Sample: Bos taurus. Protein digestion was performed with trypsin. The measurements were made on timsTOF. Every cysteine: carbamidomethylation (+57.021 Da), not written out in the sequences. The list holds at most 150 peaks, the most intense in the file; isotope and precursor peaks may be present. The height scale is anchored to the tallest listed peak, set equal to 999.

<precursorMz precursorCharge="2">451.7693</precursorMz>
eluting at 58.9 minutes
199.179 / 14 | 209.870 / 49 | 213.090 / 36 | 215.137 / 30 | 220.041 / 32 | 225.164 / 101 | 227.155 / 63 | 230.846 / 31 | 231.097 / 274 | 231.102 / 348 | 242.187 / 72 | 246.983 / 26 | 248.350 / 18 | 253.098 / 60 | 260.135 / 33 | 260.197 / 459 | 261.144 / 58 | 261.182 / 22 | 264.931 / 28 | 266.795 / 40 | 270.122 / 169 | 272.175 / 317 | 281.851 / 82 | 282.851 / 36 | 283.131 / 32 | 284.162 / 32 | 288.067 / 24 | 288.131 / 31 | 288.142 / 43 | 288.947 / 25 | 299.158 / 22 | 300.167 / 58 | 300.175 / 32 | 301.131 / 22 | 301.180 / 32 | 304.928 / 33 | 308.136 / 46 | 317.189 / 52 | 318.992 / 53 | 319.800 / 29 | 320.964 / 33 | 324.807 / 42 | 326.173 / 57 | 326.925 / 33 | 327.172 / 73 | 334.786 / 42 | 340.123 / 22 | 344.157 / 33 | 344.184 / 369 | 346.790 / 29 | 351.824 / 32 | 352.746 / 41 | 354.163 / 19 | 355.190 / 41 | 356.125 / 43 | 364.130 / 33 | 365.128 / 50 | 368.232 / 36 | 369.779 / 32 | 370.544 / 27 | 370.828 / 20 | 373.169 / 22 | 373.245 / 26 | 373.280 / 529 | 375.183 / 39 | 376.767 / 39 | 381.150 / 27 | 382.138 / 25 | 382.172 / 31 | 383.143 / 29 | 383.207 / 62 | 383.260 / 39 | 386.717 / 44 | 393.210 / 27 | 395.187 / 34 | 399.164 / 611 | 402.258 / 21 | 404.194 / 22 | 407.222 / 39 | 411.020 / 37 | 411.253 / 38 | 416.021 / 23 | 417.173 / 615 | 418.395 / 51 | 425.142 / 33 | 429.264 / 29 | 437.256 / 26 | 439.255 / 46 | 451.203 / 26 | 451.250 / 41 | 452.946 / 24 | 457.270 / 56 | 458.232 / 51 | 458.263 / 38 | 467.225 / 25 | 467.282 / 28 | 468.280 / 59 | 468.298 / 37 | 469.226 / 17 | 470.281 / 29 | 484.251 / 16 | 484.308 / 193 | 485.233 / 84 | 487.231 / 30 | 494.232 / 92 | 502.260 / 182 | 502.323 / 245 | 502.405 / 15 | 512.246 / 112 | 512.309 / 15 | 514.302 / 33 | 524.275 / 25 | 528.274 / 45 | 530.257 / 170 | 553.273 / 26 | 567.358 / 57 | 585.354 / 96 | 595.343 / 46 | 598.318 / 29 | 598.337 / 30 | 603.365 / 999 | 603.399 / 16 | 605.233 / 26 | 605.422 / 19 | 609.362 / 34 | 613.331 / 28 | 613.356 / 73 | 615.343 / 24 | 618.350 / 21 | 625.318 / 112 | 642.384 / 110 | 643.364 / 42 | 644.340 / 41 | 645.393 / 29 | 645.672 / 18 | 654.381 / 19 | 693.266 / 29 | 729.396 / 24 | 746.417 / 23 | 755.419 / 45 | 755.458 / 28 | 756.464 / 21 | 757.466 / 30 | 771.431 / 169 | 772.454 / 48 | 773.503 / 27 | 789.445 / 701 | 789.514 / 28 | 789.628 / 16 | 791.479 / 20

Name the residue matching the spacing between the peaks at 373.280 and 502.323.
The gap amounts to 129.043; the matching residue is glutamate (E) at residue mass 129.043.

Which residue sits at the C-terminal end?
Lysine, i.e. K.

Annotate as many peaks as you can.
y2 = 260.197, y3 = 373.280, y4 = 502.323, y5 = 603.365, y6 = 789.445, b2 = 300.167, b4 = 530.257, y2-H2O = 242.187, y4-H2O = 484.308, y5-H2O = 585.354, y6-H2O = 771.431, y6-NH3(2+) = 386.717, b3-H2O = 383.207, b4-H2O = 512.246, a2 = 272.175, a4 = 502.260, internal-TE = 231.097, internal-WT-CO = 260.135, internal-WT-H2O = 270.122, internal-WT = 288.131, internal-WTE-H2O = 399.164, internal-WTE = 417.173

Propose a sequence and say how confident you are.
LWTEILK (near certain)